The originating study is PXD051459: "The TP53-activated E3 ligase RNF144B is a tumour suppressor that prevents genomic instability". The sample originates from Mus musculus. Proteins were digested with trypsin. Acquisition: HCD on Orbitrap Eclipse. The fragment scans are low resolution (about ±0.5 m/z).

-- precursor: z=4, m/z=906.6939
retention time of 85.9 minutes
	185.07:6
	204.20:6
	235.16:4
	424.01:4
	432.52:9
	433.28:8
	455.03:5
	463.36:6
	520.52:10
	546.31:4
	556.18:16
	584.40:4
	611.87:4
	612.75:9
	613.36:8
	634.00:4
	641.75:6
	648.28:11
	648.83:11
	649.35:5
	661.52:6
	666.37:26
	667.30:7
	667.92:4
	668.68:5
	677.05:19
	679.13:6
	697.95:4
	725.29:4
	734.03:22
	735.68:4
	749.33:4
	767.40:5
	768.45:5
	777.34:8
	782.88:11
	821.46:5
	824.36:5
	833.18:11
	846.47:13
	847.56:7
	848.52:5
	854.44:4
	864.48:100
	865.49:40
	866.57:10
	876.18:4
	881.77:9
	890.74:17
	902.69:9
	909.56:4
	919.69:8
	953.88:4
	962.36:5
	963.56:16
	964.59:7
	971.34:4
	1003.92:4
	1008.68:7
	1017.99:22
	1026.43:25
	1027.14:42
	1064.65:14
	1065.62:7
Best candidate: HDREGLLSMANAGPN[Deamidated]TNGSQFFITTVPTPHLDGK (prob. 0.35) / HDREGLLSMANAGPNTN[Deamidated]GSQFFITTVPTPHLDGK (prob. 0.30) / HDREGLLSMAN[Deamidated]AGPNTNGSQFFITTVPTPHLDGK (prob. 0.20)
Source protein: Peptidyl-prolyl cis-trans isomerase D (Ppid, Q9CR16); Position in protein: 112-145
Annotated peaks (first sequence): y2 204.20, y6 666.37, y7 767.40, y8 864.48, y9 963.56, y10 1064.65, b7 821.46, b9^2 520.52, b11^2 612.75, b13^2 677.05, b17^2 890.74, b20^2 1026.43, b21^3 734.03, y7-H2O 749.33, y8-H2O 846.47, b2-H2O 235.16, b15^2 or b22^3 782.88, y6 iso1 667.30, y8 iso1 865.49, y9 iso1 964.59, y10 iso1 1065.62